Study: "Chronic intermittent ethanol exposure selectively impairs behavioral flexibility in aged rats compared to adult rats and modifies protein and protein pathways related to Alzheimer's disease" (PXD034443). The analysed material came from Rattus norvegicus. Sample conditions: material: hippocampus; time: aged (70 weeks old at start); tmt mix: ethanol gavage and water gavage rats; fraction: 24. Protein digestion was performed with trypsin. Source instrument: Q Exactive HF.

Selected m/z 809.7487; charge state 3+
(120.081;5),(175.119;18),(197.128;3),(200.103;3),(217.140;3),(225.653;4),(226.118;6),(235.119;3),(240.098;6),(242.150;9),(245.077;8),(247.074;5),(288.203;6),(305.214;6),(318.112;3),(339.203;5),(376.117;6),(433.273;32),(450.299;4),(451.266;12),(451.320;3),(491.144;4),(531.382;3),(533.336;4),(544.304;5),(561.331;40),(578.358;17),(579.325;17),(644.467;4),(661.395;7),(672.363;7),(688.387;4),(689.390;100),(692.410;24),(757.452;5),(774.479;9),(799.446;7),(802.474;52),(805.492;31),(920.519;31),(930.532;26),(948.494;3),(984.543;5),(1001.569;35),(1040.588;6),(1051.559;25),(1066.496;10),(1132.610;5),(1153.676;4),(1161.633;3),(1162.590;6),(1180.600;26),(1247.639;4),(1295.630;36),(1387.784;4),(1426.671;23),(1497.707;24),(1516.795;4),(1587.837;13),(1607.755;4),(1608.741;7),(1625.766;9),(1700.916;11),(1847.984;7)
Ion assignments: 175.119: y1, 288.203: y2, 451.266: y3, 579.325: y4, 692.410: y5, 805.492: y6, 920.519: y7, 1051.559: y8, 1180.600: y9, 1295.630: y10, 1426.671: y11, 1497.707: y12, 1625.766: y13, 433.273: b1, 561.331: b2, 689.390: b3, 802.474: b4, 930.532: b5, 1001.569: b6, 1132.610: b7, 1247.639: b8, 1162.590: y9-H2O, 1607.755: y13-H2O, 1608.741: y13-NH3, 544.304: b2-NH3, 672.363: b3-NH3, 984.543: b6-NH3, 533.336: a2, 661.395: a3, 774.479: a4, 200.103: int(QA), 242.150: int(QI), 245.077: int(DE), 247.074: int(MD), 318.112: int(AMD), 376.117: int(MDE), 491.144: int(DEMD), 305.214: tag ion
What it could be: {"(+304.21)-QQQIQAMDEMDILQYIR": "99%"}
Calculated monoisotopic mass: 2426.2259 Da
Precursor error: -0.7 ppm
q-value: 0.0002
Order not fixed by the main ion series: none